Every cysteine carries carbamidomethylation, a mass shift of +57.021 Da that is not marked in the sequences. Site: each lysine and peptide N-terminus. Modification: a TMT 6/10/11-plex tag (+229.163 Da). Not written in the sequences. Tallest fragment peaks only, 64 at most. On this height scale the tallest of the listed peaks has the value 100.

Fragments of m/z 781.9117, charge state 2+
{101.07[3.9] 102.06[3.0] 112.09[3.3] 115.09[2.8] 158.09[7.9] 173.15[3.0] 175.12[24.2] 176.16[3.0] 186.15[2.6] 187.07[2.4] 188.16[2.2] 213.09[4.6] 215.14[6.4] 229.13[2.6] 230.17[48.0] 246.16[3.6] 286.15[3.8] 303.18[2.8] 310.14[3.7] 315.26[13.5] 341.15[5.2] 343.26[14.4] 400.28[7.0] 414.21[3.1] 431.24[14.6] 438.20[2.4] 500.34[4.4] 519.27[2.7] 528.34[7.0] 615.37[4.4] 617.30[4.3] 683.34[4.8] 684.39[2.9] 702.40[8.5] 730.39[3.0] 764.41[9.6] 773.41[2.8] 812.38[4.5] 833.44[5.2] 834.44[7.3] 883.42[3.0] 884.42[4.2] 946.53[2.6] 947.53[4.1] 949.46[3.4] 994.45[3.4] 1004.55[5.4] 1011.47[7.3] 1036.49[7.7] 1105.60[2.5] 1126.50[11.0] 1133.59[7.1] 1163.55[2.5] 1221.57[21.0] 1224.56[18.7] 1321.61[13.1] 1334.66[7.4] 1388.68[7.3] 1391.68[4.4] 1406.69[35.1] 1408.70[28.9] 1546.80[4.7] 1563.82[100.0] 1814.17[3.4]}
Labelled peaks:
mz,ion
101.07,immonium Q
102.06,immonium E
112.09,immonium R-NH3
158.09,y1-NH3
175.12,y1
229.13,y2-NH3
230.17,tag ion
246.16,y2
286.15,y3-NH3
303.18,y3
315.26,a1
343.26,b1
400.28,b2
414.21,y4-NH3
431.24,y4
500.34,a3
528.34,b3
615.37,b4
617.30,y6
684.39,b5-H2O
702.40,b5
730.39,y7
833.44,b6
946.53,b7
1163.55,y11
Match: LGQSSMLGEQGAR
Chance of being right: 0.99
Lower-ranked matches: none close
Modifications: only the fixed ones
Formula: C61[13C]4H112N19[15N]O22S
Calculated mass: 1561.8085 Da
Matched intensity: 35%
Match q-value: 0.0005
Protein's organism: Homo sapiens
Precursor neutral mass: 1561.809 Da

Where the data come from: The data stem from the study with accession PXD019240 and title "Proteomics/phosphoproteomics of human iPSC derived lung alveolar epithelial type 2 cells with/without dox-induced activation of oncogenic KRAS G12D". Sample source (organism): Homo sapiens. Recorded for this sample: strain: iPSC line with NKX2-1 GFP and SFTPC tdTomato reporters; material: iPSC-derived alveolar epithelial type 2 cells; genotype: doxycycline-inducible KRAS G12D in AAVS1; extract: whole proteome; tmt mix: doxycycline vs vehicle. Protein digestion was performed with trypsin. Spectra from Q Exactive HF-X. Charge deconvolution was applied to those fragments whose charge was readable.